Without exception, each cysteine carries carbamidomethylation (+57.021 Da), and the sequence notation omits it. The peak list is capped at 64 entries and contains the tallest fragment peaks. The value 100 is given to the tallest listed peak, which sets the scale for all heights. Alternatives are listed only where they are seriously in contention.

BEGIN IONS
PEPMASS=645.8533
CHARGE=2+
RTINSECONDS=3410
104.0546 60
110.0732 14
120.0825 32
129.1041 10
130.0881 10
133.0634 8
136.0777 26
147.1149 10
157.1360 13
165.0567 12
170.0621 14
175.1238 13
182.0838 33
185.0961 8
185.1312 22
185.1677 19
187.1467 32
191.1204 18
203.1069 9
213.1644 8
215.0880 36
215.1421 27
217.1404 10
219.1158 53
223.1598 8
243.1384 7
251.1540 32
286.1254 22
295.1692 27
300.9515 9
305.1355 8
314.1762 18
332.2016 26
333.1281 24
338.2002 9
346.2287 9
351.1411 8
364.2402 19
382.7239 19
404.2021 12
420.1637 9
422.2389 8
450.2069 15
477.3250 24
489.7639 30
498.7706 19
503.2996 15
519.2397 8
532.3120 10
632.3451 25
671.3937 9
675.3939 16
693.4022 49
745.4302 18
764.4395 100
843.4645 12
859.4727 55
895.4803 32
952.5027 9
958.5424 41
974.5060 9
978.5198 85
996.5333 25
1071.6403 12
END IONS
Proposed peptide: HLILSEAMTIY
Estimated probability: 99%
Molecular formula: C59H95N13O17S; Theoretical neutral mass: 1289.6690 Da; Error: +17.9 ppm; Matched intensity: 50%; Measured neutral mass: 1289.692 Da; Residues the ladder does not order: H1-L2, S5-E6
Assigned peaks: 764.44 = b7, 978.52 = b9-H2O, 104.05 = immonium M, 693.40 = b6, 182.08 = y1, 895.48 = b8, 251.15 = b2, 187.15 = internal-TI-CO, 489.76 = b9-H2O++, 215.14 = internal-TI, 295.17 = y2, 136.08 = immonium Y, 996.53 = b9, 477.33 = b4, 498.77 = b9++, 382.72 = b7++, 364.24 = b3, 675.39 = b6-H2O, 110.07 = immonium H, 338.20 = b6-H2O++, 346.23 = b3-H2O, 223.16 = a2

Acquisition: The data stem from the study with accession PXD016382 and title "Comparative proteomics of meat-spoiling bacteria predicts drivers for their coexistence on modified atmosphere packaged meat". The sample: material: bacterial cells; medium: meat simulation medium; time: exponential growth phase. Proteins were digested with trypsin. Instrument and fragmentation method: Q Exactive HF-X, HCD.